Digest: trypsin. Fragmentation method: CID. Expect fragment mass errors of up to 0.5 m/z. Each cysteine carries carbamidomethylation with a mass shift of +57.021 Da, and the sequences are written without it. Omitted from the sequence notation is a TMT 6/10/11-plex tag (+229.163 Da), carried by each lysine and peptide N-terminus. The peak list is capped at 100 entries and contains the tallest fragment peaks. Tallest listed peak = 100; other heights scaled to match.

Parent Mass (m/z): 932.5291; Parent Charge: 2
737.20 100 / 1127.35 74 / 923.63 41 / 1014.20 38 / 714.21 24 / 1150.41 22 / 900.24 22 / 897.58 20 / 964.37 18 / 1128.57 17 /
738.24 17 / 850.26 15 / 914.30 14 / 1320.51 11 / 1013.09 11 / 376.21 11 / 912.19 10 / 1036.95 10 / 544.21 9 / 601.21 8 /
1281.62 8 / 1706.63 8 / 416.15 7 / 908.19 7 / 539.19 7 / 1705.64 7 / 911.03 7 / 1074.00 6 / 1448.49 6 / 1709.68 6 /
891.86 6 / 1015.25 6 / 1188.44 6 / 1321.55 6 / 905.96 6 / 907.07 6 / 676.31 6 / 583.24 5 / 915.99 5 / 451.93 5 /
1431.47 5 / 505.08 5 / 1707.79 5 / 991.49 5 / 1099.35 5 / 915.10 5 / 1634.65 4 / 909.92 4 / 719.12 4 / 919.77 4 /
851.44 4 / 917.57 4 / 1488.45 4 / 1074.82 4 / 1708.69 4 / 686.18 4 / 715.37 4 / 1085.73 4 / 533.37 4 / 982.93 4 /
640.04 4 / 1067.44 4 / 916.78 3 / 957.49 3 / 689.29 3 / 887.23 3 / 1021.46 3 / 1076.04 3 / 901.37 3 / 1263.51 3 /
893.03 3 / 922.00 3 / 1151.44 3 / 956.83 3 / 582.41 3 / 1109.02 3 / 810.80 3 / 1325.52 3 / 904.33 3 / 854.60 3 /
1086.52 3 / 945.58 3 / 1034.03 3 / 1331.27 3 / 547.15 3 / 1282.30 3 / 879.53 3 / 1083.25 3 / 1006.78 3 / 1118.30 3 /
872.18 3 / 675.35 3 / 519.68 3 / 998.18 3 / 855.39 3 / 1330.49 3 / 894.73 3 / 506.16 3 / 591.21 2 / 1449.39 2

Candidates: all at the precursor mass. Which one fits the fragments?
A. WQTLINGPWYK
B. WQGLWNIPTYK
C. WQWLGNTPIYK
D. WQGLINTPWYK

B, sequence WQGLWNIPTYK. Looking at matched b and y ions, we get 9 for A, 19 for B, 13 for C and 14 for D.

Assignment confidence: 99%
What each peak is: y1 (376.21); b1 (416.15); y2 (539.19); b2 (544.21); b3-H2O (583.24); b3 (601.21); y3 (640.04); a4 (686.18); b4 (714.21); b4 isotope (715.37); y4 (737.20); y4 isotope (738.24); y5 (850.26); y5 isotope (851.44); b5 (900.24); b5 isotope (901.37); parent-H2O++ (923.63); y6 (964.37); b6 (1014.20); b6 isotope (1015.25); b7 (1127.35); y7 (1150.41); y7 isotope (1151.44); y8 (1263.51); y9 (1320.51); y9 isotope (1321.55); b9 (1325.52); y10 (1448.49); y10 isotope (1449.39); b10 (1488.45)